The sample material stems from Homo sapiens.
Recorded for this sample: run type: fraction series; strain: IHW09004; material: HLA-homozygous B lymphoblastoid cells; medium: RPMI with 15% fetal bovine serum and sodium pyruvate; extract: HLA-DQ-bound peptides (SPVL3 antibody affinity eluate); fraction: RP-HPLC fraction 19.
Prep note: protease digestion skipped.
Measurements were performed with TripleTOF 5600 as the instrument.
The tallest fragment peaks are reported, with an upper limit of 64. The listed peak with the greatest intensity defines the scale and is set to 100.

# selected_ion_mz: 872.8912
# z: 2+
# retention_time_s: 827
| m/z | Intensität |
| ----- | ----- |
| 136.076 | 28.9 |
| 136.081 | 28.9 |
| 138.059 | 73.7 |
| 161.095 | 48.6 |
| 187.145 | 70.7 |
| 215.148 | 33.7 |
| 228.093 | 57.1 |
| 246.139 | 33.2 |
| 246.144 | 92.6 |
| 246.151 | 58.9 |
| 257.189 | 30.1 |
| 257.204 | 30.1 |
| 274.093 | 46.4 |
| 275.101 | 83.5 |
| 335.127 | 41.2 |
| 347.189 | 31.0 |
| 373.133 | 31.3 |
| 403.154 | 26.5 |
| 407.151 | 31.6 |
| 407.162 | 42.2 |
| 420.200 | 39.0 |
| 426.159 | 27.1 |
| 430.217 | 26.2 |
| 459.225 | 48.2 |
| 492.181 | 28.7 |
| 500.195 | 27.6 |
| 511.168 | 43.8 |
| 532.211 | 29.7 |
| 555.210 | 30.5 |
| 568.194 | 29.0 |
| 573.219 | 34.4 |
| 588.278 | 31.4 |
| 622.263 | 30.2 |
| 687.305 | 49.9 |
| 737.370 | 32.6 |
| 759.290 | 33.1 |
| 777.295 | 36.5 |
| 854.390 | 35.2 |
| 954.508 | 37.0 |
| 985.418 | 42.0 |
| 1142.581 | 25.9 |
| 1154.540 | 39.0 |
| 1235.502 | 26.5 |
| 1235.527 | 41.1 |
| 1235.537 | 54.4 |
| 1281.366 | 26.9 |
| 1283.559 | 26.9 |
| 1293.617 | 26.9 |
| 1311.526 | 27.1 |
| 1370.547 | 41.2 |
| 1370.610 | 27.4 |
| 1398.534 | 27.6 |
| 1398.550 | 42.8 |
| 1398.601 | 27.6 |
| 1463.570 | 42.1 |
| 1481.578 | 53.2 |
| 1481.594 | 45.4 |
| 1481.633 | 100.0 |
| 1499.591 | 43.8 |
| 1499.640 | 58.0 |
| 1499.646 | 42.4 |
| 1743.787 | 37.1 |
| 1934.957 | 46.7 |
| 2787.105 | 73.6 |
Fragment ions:
246.144 y2+ +LN
347.189 y3+ +T
1154.540 y9+
1283.559 y10+ +E
1370.610 y11+ +S
1499.646 y12+ +E
777.295 b7+
1235.527 b11+
1398.601 b12+ +Y
1499.640 b13+ +T
228.093 b3-H2O+
573.219 b6-H2O+
759.290 b7-H2O+
1481.633 b13-H2O+
161.095 a2+
136.076 immonium Y
Peptide call: STGESEWKDTNYTLN (0.99)
Formula: C74H109N19O30
Explained intensity: 28%
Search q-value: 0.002
Species: Homo sapiens
Precursor neutral mass: 1743.768 Da
Order not fixed by the main ion series: S1-G3, K8-N11, L14-N15